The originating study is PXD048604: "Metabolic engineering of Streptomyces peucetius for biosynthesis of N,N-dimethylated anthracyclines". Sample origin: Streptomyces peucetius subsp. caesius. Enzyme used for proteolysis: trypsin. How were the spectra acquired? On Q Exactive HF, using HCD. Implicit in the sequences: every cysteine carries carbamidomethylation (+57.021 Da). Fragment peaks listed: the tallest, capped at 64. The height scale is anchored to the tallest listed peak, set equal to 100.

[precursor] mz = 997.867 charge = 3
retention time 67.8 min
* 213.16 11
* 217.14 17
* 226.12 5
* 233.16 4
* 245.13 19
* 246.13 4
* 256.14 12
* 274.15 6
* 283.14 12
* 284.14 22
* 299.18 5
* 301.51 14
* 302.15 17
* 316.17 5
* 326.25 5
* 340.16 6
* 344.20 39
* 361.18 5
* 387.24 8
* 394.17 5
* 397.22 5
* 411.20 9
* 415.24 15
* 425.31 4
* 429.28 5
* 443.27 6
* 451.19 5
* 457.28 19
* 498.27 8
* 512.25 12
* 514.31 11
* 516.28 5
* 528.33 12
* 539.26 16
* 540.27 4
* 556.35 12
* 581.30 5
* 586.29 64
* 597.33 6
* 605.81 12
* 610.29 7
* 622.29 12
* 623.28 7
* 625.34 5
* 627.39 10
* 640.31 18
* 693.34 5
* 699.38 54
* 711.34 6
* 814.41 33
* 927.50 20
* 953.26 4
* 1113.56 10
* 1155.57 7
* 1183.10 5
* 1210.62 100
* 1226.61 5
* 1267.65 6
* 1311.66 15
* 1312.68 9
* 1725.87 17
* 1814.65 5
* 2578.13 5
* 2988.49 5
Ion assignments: 361.18 (y3 +ADR); 586.29 (y6 +PGA); 699.38 (y7 +L); 814.41 (y8 +D); 927.50 (y9 +L); 1113.56 (y10 +W); 1210.62 (y11 +P); 605.81 (y11^2); 1311.66 (y12 +T); 1725.87 (y16); 1183.10 (y23^2); 245.13 (b2 +ML); 344.20 (b3 +V); 457.28 (b4 +L); 556.35 (b5 +V); 627.39 (b6 +A); 217.14 (a2); 213.16 (LV internal); 226.12 (APG internal); 256.14 (PW-CO internal); 283.14 (PGQ internal); 284.14 (PW internal); 302.15 (PGF internal); 326.25 (LVL internal); 397.22 (PWL internal); 411.20 (PGQGA internal); 415.24 (PGFL internal); 498.27 (LTPW internal); 512.25 (PWLD internal); 516.28 (PGFLT internal); 539.26 (PGQGAQ internal); 625.34 (PWLDL internal)
Best candidate: MLVLVAPGQGAQTPGFLTPWLDLPGAADR
Assignment confidence: secure
Modifications: none
Molecular formula: C137H215N35O38S
Theoretical neutral mass: 2990.5688 Da
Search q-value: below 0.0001
Protein match: Malonyl CoA-acyl carrier protein transacylase (OGH68_10880, A0ABY6I4P2)
Protein's organism: Streptomyces peucetius